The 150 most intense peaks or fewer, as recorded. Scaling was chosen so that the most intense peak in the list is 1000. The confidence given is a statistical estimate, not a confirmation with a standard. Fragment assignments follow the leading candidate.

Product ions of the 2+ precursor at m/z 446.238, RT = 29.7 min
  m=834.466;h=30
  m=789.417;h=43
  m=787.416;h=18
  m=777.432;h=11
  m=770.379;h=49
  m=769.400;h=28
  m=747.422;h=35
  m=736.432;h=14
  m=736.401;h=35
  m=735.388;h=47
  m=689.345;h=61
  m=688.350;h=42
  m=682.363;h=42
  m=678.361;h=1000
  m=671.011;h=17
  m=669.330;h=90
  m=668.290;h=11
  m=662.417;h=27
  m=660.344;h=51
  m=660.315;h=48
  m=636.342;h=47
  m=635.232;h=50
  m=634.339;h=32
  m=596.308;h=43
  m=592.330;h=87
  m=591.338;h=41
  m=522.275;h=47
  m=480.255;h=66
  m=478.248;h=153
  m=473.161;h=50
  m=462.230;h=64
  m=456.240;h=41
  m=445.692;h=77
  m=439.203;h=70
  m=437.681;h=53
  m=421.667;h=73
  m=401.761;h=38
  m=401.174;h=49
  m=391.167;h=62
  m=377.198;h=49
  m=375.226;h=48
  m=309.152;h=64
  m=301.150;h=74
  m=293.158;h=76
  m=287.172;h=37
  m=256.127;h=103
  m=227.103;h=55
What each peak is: 301.150 -> b3, 377.198 -> y3, 478.248 -> y4, 591.338 -> y5, 660.344 -> y6-H2O, 678.361 -> y6, 777.432 -> y7
Ranking: {"NVSITMAR": "99%"}
Modified residues: none
Molecular formula: C36H66N12O12S
Bonds covered: 5 of 7
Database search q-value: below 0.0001
Species: Flavobacterium johnsoniae

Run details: Sample source (organism): Flavobacterium johnsoniae. Sample conditions: medium: CYE medium. The sample was digested using trypsin. Acquisition was done on timsTOF Pro.